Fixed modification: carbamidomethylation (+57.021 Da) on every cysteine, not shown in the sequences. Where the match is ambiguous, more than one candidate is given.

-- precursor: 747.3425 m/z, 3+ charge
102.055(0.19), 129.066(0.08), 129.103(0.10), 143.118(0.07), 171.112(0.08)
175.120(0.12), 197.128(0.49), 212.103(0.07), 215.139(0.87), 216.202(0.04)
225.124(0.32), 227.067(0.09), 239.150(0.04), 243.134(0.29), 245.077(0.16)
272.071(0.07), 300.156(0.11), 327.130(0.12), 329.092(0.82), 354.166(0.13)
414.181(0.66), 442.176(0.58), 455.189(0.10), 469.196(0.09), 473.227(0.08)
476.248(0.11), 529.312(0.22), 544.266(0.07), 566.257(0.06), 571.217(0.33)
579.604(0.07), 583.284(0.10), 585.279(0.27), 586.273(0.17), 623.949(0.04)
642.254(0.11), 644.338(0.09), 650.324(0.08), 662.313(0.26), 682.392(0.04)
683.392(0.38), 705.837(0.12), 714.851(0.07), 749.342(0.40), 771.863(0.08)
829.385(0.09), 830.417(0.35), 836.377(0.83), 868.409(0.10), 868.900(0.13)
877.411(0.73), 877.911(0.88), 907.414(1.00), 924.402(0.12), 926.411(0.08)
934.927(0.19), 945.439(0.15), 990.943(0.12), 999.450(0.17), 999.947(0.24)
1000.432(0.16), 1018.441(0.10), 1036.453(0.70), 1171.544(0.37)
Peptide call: EIEDPNDQKPEDWDERPK
How sure: confident, 99%
Could also be: none close
Mods: none
Monoisotopic mass: 2239.0029 Da
Error: +1.2 ppm
Intensity explained: 43%
Bonds covered: 10 of 17
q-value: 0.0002
Residues whose order the peaks leave open: E1-I2, P5-N6, D7-Q8, P10-E11, E15-K18
What each peak is:
102.055(0.19) = a1, 129.066(0.08) = ?, 129.103(0.10) = y1-H2O, 143.118(0.07) = ?, 171.112(0.08) = ?
175.120(0.12) = ?, 197.128(0.49) = ?, 212.103(0.07) = ?, 215.139(0.87) = a2, 216.202(0.04) = ?
225.124(0.32) = b2-H2O, 227.067(0.09) = ?, 239.150(0.04) = ?, 243.134(0.29) = b2, 245.077(0.16) = ?
272.071(0.07) = ?, 300.156(0.11) = ?, 327.130(0.12) = internal DPN, 329.092(0.82) = ?, 354.166(0.13) = b3-H2O
414.181(0.66) = ?, 442.176(0.58) = ?, 455.189(0.10) = internal PNDQ, 469.196(0.09) = b4-H2O, 473.227(0.08) = y7²⁺
476.248(0.11) = ?, 529.312(0.22) = y4, 544.266(0.07) = ?, 566.257(0.06) = ?, 571.217(0.33) = ?
579.604(0.07) = ?, 583.284(0.10) = internal PNDQK, 585.279(0.27) = ?, 586.273(0.17) = y9²⁺, 623.949(0.04) = ?
642.254(0.11) = ?, 644.338(0.09) = y5, 650.324(0.08) = y10²⁺, 662.313(0.26) = ?, 682.392(0.04) = ?
683.392(0.38) = ?, 705.837(0.12) = y11-NH3²⁺, 714.851(0.07) = ?, 749.342(0.40) = ?, 771.863(0.08) = y12²⁺
829.385(0.09) = ?, 830.417(0.35) = y6, 836.377(0.83) = ?, 868.409(0.10) = y14-H2O²⁺, 868.900(0.13) = y14-NH3²⁺
877.411(0.73) = y14²⁺, 877.911(0.88) = y14²⁺ iso1, 907.414(1.00) = ?, 924.402(0.12) = ?, 926.411(0.08) = y15-NH3²⁺
934.927(0.19) = y15²⁺, 945.439(0.15) = y7, 990.943(0.12) = y16-NH3²⁺, 999.450(0.17) = y16²⁺, 999.947(0.24) = y16²⁺ iso1
1000.432(0.16) = ?, 1018.441(0.10) = ?, 1036.453(0.70) = ?, 1171.544(0.37) = y9

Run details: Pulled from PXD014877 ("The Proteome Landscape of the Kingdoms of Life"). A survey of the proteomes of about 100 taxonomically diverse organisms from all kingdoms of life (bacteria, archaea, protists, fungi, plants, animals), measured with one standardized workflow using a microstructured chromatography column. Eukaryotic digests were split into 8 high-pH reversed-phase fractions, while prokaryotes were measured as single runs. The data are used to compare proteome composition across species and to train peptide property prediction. The sample: organism: Gallus gallus; fraction: high-pH fraction 7. Digestion enzyme: trypsin. Acquisition: HCD on Q Exactive.